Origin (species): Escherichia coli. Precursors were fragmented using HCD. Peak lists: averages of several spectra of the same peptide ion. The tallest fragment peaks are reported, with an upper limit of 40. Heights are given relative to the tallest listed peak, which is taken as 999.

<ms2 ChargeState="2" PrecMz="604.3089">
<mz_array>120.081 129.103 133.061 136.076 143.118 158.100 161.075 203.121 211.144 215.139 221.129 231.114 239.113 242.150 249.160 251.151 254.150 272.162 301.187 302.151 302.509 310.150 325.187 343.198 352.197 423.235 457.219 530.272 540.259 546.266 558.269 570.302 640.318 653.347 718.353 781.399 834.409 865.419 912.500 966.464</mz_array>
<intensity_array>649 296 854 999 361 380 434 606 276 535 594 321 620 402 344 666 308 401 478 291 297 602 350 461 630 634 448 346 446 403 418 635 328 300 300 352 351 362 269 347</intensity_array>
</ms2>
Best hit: AGITFATHLYN
P(correct): 99%
Chemical formula: C56H82N14O16
Monoisotopic mass: 1206.6033 Da
Bond coverage: 6 of 10
Protein match: N-acetylglucosamine-6-phosphate deacetylase (nagA, P0AF18)
Organism: Escherichia coli
Peak identities: immonium F at 120.081; y1 at 133.061; immonium Y at 136.076; b3 at 242.150; GIT-18 internal at 254.150; GIT internal at 272.162; ATH internal at 310.150; b4-18 at 325.187; b4 at 343.198; THL internal at 352.197; ATHL internal at 423.235; FATH internal at 457.219; y4 at 546.266; y6 at 718.353; b8-18 at 781.399; y7 at 865.419; b9 at 912.500; y8 at 966.464